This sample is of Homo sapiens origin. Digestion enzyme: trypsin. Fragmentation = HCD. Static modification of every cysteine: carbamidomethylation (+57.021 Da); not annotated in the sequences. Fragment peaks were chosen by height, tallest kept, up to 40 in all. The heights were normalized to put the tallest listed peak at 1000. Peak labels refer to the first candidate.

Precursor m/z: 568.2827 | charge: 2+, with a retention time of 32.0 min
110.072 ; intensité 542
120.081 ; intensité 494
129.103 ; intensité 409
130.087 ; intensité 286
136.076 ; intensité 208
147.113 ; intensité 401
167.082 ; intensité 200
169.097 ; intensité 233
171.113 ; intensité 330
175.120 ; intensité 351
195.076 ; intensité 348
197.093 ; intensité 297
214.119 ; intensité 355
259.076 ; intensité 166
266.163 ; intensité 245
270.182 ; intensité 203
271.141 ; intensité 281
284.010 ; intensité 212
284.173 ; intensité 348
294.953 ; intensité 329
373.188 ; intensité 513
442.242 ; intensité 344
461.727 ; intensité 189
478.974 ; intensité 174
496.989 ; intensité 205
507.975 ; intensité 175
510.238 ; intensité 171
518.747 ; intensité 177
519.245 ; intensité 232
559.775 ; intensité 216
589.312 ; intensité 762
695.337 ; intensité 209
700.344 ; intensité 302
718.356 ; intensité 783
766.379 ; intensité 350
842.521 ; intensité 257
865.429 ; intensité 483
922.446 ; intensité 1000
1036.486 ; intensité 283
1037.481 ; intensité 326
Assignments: 147.11 y1; 284.17 y2; 442.24 y4; 589.31 y5; 718.36 y6; 865.43 y7; 922.45 y8; 461.73 y8++; 1036.49 y9; 518.75 y9++; 214.12 b2; 271.14 b3; 129.10 y1-H2O; 130.09 y1-NH3; 266.16 y2-H2O; 700.34 y6-H2O; 510.24 y9-NH3++; 197.09 b2-NH3; 559.78 p-NH3++; 110.07 H immonium; 120.08 F immonium; 1037.48 y9 isotope
Proposed sequence: VNGFEFSAHK
Reliability: 0.99
Chemical formula: C52H74N14O15 | Error: +4.4 ppm | Intensity explained: 65% | Protein: Kelch-like protein 10 (KLHL10, Q6JEL2) | Taxon: Homo sapiens | Residues whose order the peaks leave open: S7-A8